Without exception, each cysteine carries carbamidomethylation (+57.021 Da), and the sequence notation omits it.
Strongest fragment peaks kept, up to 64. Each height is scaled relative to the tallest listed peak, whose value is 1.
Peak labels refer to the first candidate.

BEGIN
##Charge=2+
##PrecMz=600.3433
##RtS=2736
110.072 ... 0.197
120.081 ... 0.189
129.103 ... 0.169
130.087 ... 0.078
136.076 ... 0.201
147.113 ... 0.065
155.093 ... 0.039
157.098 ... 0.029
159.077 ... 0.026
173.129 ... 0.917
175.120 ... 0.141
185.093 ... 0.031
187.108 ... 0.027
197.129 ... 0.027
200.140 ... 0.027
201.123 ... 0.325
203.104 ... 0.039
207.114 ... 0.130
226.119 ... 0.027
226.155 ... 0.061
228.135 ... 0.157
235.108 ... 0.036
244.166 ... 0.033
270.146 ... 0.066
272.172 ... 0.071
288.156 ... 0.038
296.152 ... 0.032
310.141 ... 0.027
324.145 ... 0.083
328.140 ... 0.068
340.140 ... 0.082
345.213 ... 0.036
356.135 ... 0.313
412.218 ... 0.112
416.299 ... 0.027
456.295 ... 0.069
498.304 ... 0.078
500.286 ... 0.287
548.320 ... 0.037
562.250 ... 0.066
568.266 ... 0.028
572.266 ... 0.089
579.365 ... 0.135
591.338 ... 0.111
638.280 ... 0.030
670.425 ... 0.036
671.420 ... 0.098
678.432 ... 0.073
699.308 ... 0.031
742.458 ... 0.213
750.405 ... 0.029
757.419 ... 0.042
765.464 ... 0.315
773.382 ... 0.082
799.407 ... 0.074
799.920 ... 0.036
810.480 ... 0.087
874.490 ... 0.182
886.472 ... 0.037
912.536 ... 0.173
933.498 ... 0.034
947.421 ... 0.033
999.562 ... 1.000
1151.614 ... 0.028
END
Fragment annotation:
y1 +R	175.12
y3 +LK	416.30
y4 +Y	579.37
y5 +V	678.43
y6 +S	765.46
y7 +F	912.54
y8 +S	999.56
y8++	500.29
b2 +TV	201.12
b3 +S	288.16
b3-H2O	270.15
a2	173.13
prec-H2O++	591.34
internal VS	187.11
internal SF-CO	207.11
internal SF	235.11
imm. F	120.08
imm. Y	136.08
Ranked matches:
#1 TVSFSVYLKR - 99%
Precursor error: +0.9 ppm
Explained intensity: 56%
Backbone bonds with an ion: 7 of 9
From protein: Protein PTHB1 (BBS9, Q3SYG4)
Protein positions: 484-493
Stretches of unproven order: T1-V2, L8-K9

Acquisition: Derived from Homo sapiens. The digesting enzyme was trypsin. Fragmented by HCD.